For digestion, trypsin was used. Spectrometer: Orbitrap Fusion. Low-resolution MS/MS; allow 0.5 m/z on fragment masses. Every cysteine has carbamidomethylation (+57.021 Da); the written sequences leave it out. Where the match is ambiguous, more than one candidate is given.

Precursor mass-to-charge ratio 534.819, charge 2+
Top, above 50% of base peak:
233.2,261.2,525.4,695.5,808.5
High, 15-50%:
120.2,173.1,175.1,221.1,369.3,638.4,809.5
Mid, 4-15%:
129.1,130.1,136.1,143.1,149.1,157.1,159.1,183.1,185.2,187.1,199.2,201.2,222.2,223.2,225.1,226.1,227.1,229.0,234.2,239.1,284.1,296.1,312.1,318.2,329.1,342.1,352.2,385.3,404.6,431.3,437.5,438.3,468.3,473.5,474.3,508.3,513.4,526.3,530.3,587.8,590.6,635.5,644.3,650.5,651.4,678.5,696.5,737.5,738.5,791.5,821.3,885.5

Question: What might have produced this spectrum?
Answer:
- FLLGIGVGHR: confident, 99%

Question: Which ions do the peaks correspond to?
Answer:
- 175.1: y(1)+
- 312.1: y(2)+
- 369.3: y(3)+
- 468.3: y(4)+
- 525.4: y(5)+
- 638.4: y(6)+
- 695.5: y(7)+
- 808.5: y(8)+
- 261.2: b(2)+
- 431.3: b(4)+
- 157.1: y(1)-H2O+
- 352.2: y(3)-NH3+
- 508.3: y(5)-NH3+
- 678.5: y(7)-NH3+
- 791.5: y(8)-NH3+
- 233.2: a(2)+
- 696.5: y(7)+ iso1
- 809.5: y(8)+ iso1

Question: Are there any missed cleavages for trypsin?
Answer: No site was missed.

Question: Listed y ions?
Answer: y1, y2, y3, y4, y5, y6, y7 and y8.